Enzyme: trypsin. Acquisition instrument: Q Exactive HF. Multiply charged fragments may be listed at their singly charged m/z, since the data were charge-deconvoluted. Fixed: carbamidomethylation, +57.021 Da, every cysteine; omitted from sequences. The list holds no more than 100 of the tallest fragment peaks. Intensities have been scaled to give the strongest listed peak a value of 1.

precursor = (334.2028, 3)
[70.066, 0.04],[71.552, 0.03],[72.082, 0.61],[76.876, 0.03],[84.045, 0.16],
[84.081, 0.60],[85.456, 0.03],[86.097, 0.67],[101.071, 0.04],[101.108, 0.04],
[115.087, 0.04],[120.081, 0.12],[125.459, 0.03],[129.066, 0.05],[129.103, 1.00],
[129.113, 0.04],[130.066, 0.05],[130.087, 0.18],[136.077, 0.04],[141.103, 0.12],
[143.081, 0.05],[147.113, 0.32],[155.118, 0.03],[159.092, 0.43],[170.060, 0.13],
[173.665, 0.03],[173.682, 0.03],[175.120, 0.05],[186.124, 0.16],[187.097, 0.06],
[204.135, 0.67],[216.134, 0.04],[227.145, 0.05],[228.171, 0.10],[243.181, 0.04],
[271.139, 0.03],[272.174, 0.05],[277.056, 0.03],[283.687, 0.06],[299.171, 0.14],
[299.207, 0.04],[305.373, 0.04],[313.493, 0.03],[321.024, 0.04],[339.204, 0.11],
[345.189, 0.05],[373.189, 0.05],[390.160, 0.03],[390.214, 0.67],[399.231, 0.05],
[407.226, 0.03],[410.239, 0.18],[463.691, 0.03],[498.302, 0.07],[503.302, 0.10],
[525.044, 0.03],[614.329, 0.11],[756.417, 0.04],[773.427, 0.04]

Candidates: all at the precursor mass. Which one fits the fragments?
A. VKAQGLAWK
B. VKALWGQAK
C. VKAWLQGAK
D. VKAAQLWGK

Chosen: D (VKAAQLWGK).

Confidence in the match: confident, 99%
Annotated peaks: 147.113 -> y1, 204.135 -> y2, 390.214 -> y3, 503.302 -> y4, 773.427 -> y7, 228.171 -> b2, 299.207 -> b3, 498.302 -> b5, 399.231 -> b7^2, 129.103 -> y1-H2O, 130.087 -> y1-NH3, 186.124 -> y2-H2O, 373.189 -> y3-NH3, 187.097 -> y3-NH3^2, 614.329 -> y5-NH3, 756.417 -> y7-NH3, 141.103 -> b3-H2O^2, 115.087 -> internal-AA-CO, 143.081 -> internal-AA, 271.139 -> internal-AAQ, 72.082 -> V immonium, 84.045 -> Q-NH3 immonium, 84.081 -> K-NH3 immonium, 86.097 -> L/I immonium, 101.071 -> Q immonium, 101.108 -> K immonium, 159.092 -> W immonium